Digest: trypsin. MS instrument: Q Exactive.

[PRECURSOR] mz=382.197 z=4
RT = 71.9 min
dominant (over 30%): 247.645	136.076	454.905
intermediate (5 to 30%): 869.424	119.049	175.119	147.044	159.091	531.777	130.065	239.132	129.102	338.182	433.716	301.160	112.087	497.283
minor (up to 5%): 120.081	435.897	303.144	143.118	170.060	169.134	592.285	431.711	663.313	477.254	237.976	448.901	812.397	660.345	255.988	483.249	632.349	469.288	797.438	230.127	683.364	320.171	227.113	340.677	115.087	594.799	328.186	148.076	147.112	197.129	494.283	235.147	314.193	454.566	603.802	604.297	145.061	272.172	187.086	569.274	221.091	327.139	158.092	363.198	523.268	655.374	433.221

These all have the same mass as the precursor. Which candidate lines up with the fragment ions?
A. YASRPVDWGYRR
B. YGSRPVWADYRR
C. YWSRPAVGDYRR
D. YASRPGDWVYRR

B
Matched b and y fragment ions: 4 for A, 11 for B, 4 for C and 4 for D.

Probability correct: 0.99
Identified fragments: 175.119: y1, 494.283: y3, 247.645: y3++, 340.677: y5++, 433.716: y6++, 483.249: y7++, 531.777: y8++, 435.897: y10+++, 454.905: y11+++, 221.091: b2, 660.345: b6, 158.092: y1-NH3, 314.193: y2-NH3, 477.254: y3-NH3, 239.132: y3-NH3++, 592.285: y4-NH3, 663.313: y5-NH3, 523.268: y8-NH3++, 632.349: a6, 145.061: int GS, 169.134: int PV-CO, 197.129: int PV, 301.160: int GSR, 320.171: int YR, 569.274: int PVWAD, 112.087: imm(R-NH3), 136.076: imm(Y), 159.091: imm(W)